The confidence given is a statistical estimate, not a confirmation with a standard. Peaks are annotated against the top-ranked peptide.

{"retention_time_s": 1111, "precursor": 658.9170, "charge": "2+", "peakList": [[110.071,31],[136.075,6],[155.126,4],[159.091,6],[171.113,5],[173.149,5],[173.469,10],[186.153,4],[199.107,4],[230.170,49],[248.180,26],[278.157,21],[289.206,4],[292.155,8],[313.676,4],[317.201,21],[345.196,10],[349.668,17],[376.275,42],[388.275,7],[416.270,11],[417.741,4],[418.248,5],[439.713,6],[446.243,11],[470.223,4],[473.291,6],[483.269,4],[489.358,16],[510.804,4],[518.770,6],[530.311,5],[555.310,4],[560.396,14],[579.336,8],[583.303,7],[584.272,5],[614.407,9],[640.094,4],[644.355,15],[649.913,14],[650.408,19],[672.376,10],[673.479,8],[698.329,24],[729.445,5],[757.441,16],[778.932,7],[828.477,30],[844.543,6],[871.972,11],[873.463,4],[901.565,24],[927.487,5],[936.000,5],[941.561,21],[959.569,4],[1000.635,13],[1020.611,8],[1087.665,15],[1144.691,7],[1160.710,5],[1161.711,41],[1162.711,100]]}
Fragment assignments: 376.275 [y1], 489.358 [y2], 560.396 [y3], 673.479 [y4], 844.543 [y6], 901.565 [y7], 1000.635 [y8], 317.201 [b1], 416.270 [b2], 473.291 [b3], 530.311 [b4], 644.355 [b5], 757.441 [b6], 828.477 [b7], 941.561 [b8], 289.206 [a1], 388.275 [a2], 729.445 [a6], 649.913 [precursor-H2O^2], 650.408 [precursor-NH3^2], 230.170 [whole tag]
Candidates:
1) (+229.16)-SVGGNLAIK(+229.16), probability 0.99
Molecular formula: C53[13C]8H107N13[15N]2O16
Theoretical neutral mass: 1315.8229 Da
Bond coverage: 8 of 8
From protein: DUF7143 domain-containing protein (CTHT_0019940, G0S373)
Location: 119-127
Organism: Chaetomium thermophilum
Neutral mass: 1315.819 Da
Stretches of unproven order: none

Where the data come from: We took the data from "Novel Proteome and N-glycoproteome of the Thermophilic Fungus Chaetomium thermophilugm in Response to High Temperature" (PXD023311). The sample is from Thermochaetoides thermophila. Sample conditions: strain: CGMCC 3.17990; material: mycelium; medium: CCM medium; time: 3 days growth; temperature: 30, 50 and 55 °C mixed in one TMT set; fraction: 2. Enzyme used for proteolysis: trypsin. Instrument: Q Exactive Plus, HCD.